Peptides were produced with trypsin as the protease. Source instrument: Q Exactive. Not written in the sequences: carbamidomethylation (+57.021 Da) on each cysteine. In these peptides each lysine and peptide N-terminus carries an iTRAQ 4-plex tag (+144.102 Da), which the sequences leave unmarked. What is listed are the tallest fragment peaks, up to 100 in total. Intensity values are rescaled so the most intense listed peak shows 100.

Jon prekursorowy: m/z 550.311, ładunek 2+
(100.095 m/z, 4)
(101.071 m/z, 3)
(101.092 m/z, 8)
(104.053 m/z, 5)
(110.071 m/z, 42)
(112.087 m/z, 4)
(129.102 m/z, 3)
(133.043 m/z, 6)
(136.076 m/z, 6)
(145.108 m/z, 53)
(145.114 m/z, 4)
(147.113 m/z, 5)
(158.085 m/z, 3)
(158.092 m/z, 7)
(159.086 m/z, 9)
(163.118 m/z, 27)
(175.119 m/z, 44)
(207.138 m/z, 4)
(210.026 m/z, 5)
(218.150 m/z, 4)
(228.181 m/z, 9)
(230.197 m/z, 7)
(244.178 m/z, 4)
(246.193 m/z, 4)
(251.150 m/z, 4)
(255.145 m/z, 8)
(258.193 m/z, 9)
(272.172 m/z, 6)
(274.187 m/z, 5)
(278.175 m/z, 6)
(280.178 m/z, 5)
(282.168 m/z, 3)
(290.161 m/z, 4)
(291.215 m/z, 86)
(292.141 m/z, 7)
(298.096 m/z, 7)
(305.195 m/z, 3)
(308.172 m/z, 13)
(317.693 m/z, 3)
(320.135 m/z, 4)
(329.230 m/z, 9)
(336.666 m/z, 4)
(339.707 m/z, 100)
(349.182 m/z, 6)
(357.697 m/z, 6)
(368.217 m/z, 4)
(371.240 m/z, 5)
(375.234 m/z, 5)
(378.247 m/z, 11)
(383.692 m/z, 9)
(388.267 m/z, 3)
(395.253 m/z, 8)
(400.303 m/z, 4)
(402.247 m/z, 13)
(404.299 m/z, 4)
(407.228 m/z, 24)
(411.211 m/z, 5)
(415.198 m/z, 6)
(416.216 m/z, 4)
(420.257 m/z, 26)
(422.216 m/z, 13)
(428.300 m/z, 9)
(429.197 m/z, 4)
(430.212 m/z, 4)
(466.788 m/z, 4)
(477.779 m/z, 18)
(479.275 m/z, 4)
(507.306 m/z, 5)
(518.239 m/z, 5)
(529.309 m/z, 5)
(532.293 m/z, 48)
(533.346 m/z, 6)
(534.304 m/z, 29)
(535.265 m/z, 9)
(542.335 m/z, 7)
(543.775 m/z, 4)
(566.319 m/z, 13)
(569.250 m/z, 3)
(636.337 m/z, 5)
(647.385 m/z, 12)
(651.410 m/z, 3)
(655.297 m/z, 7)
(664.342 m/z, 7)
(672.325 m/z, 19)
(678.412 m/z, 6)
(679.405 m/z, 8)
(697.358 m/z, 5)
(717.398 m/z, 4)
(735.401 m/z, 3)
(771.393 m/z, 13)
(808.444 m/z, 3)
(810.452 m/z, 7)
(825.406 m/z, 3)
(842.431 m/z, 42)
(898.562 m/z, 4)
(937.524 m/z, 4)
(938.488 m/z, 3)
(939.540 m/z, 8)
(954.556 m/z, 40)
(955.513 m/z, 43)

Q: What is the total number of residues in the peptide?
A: Residue count: 8.

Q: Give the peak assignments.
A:
175.12: y1 +R
274.19: y2 +V
375.23: y3 +T
535.27: y4 +C
672.33: y5 +H
336.67: y5++
771.39: y6 +V
842.43: y7 +A
258.19: b1 +I
329.23: b2 +A
428.30: b3 +V
158.09: y1-NH3
518.24: y4-NH3
655.30: y5-NH3
825.41: y7-NH3
230.20: a1
400.30: a3
308.17: int. AVH
110.07: H immonium
112.09: R-NH3 immonium
133.04: C(cam) immonium
145.11: cleaved tag

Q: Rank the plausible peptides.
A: IAVHCTVR
Estimated confidence: confident

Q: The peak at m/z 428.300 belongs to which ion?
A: The ion at m/z 428.300 is b3, corresponding to the first 3 residues (IAV), charge 1+.

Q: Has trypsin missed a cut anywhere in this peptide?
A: Missed sites: 0.

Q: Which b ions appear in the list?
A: b1, b2 and b3.